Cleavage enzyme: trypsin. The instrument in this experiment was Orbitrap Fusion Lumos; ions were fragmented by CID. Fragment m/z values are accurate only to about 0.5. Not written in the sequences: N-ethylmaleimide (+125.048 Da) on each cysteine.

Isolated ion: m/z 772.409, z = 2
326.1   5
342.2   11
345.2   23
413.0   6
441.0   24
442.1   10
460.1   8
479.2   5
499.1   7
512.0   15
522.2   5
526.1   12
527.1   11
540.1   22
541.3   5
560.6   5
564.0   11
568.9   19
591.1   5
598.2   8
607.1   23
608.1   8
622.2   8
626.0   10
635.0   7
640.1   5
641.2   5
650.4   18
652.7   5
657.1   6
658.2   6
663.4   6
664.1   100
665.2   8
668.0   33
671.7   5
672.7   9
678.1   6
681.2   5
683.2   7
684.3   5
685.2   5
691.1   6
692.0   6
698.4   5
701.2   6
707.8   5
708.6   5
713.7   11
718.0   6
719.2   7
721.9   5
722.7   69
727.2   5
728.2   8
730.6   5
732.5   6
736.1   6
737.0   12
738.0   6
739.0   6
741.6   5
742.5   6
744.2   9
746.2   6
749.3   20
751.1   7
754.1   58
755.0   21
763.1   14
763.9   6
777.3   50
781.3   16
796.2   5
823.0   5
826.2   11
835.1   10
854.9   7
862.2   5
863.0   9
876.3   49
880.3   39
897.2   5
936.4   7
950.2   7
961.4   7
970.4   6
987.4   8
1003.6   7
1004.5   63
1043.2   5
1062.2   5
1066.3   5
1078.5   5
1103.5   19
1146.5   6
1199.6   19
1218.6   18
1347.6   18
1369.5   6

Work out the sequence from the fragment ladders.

The precursor at m/z 772.409 with charge 2+ has a neutral mass of 1542.803 Da.

Start at 19.018 (water plus a proton) and follow the y series from the C-terminus:
y(n) 345.2: +326.2 = possibly Y + Y
y(n) 460.1: +114.9 = D
y(n) 607.1: +147.0 = F
y(n) 664.1: +57.0 = G
y(n) 777.3: +113.2 = L/I
y(n) 876.3: +99.0 = V
y(n) 1004.5: +128.2 = K/Q
y(n) 1103.5: +99.0 = V
y(n) 1218.6: +115.1 = D
y(n) 1347.6: +129.0 = E
Final y -> MH+: 196.2 = a gap that fits P + V (order open)

b series from the N-terminal end, starting value H+ (1.007):
b(n) 326.1: +325.1 = a gap that fits C(+125.05) + P (order open)
b(n) 441.0: +114.9 = D
b(n) 540.1: +99.1 = V
b(n) 668.0: +127.9 = K/Q
b(n) 880.3: +212.3 = a gap that fits D + P, or L/I + V (order open)
b(n) 1199.6: +319.3 = a gap that fits R + Y (order open)
b(n) 1369.5: +169.9 = a gap that fits A + V, or G + L/I (order open)
Last b -> MH+ - H2O (whole peptide): 156.3 = R

From these steps alone: (196.2 Da)EDV(K/Q)VLGFD(169.9 Da)R. L is written for L/I.

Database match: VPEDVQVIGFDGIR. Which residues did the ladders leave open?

The gap of 196.2 is VP, calculated 196.121.
The gap of 169.9 is GI, calculated 170.106.
The peptide's calculated mass is 1542.804 Da.

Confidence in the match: confident, 99%
Fragment matches: b3 at 326.1, y3 at 345.2, a4 at 413.0, b4 at 441.0, y4 at 460.1, a5 at 512.0, b5-18 at 522.2, b5 at 540.1, y5 at 607.1, y5 iso1 at 608.1, a6 at 640.1, y6 at 664.1, y6 iso1 at 665.2, b6 at 668.0, y13^2 at 722.7, b7-18 at 749.3, parent-18^2 at 763.1, y7 at 777.3, y8 at 876.3, b8 at 880.3, y9-17 at 987.4, y9 at 1004.5, y10 at 1103.5, b11 at 1199.6, y11 at 1218.6, y12 at 1347.6, b13 at 1369.5